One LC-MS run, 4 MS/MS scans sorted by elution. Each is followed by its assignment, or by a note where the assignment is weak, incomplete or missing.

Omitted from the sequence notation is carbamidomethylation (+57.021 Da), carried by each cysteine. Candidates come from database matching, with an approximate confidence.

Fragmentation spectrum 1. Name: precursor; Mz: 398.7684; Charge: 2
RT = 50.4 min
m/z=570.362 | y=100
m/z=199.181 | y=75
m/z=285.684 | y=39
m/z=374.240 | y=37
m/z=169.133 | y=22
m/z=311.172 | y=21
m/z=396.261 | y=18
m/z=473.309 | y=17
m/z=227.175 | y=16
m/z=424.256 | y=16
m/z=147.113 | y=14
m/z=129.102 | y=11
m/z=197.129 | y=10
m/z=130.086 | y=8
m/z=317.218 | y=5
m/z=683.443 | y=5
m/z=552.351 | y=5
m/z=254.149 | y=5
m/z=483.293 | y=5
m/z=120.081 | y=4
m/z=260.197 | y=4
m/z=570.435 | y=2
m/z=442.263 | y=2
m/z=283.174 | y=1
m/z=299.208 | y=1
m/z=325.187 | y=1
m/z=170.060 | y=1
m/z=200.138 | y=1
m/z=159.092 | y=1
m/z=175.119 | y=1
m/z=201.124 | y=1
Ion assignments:
129.102 y(1)-H2O
130.086 y(1)-NH3
147.113 y(1)
169.133 int. PV-CO
197.129 int. PV
199.181 a(2)
227.175 b(2)
254.149 int. PVG
260.197 y(2)
285.684 y(6)²⁺
299.208 y(3)-H2O
311.172 int. PVGG
317.218 y(3)
374.240 y(4)
424.256 int. PVGGI
473.309 y(5)
570.362 y(6)
683.443 y(7)
Top hit: ILPVGGIK
Estimated probability: 98%
Other contenders: none in contention
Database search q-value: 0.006; Protein: Lon protease homolog, mitochondrial (LONP1, P36776); Residues the ladder does not order: none

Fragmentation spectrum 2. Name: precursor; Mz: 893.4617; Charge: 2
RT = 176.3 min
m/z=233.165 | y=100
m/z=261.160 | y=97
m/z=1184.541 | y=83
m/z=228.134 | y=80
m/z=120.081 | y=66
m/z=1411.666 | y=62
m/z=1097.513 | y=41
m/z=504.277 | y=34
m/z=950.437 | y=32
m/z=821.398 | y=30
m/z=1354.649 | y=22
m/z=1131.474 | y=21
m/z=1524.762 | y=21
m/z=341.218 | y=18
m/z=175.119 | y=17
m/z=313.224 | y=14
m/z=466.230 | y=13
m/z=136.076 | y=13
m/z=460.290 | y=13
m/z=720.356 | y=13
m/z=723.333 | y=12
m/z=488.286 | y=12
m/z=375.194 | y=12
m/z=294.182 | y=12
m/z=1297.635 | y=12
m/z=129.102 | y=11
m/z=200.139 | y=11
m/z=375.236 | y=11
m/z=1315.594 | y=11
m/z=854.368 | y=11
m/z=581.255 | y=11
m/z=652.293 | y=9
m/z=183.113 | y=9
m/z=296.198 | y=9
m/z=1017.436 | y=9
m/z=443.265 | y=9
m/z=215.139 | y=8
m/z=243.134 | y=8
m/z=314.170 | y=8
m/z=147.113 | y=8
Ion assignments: none made
Top hit: unassigned

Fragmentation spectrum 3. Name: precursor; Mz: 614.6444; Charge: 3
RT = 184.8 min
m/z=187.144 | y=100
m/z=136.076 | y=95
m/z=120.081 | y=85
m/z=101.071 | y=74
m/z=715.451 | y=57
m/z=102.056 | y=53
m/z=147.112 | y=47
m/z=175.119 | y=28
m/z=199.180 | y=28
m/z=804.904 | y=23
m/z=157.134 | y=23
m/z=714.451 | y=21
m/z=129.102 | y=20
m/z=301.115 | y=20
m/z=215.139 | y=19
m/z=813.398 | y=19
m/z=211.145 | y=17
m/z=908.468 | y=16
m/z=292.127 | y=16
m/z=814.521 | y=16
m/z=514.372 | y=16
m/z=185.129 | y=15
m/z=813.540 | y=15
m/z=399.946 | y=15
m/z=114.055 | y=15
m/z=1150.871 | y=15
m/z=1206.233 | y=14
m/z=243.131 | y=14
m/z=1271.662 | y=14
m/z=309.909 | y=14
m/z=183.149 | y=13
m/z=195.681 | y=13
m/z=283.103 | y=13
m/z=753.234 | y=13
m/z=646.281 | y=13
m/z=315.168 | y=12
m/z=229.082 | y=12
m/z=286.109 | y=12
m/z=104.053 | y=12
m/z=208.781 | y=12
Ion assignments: none made
Top hit: no confident match

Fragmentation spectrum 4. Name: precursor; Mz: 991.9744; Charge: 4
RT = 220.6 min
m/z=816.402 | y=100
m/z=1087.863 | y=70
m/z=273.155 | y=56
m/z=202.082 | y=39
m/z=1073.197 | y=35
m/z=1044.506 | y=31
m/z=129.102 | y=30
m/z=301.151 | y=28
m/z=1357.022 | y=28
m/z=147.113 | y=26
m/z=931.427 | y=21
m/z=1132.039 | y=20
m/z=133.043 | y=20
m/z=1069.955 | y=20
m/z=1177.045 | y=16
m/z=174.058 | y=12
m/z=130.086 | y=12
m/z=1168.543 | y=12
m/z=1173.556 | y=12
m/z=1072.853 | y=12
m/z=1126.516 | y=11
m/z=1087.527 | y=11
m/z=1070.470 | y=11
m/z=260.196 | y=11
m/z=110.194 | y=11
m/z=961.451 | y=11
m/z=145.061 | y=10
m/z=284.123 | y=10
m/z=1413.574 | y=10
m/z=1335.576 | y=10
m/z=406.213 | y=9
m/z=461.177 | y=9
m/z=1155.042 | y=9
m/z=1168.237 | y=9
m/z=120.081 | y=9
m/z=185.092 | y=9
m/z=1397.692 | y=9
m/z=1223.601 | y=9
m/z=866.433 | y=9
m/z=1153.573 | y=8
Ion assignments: none made
Top hit: unknown

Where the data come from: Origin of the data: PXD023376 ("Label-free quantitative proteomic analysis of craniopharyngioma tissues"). The sample material stems from Homo sapiens. Frozen tumor tissue digested with trypsin; label-free nanoLC-MS/MS on Ultimate 3000 RSLC with EASY-Spray C18 50 cm column coupled to Q Exactive Plus, data-dependent top-15 HCD acquisition. The digestion used trypsin. Fragmentation was carried out by HCD, with Q Exactive Plus as the instrument.